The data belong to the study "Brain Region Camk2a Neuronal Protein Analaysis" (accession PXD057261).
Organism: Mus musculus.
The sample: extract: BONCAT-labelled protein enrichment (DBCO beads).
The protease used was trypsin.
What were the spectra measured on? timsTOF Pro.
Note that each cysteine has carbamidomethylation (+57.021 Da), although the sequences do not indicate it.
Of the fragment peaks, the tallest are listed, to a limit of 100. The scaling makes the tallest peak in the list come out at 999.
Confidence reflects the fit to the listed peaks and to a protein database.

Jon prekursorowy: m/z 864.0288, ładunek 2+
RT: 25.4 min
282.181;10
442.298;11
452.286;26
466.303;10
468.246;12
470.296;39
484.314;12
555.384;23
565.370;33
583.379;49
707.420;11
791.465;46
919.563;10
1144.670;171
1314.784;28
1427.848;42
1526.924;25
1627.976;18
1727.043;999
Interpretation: VTVLGIPQKPIITGYK - confident
PTMs: none
Molecular formula: C82H139N19O21
Calculated monoisotopic mass: 1726.0393 Da
Precursor error: +2.2 ppm
Cleavages seen: 9 of 15
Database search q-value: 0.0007
Protein: Cell adhesion molecule 3 (Cadm3, Q99N28)
Taxon: Mus musculus
Fragment annotation: 468.246 is y4, 791.465 is y7, 919.563 is y8, 1144.670 is y10, 1314.784 is y12, 1427.848 is y13, 1526.924 is y14, 1627.976 is y15, 470.296 is b5, 583.379 is b6, 282.181 is b3-H2O, 452.286 is b5-H2O, 565.370 is b6-H2O, 442.298 is a5, 555.384 is a6, 1727.043 is parent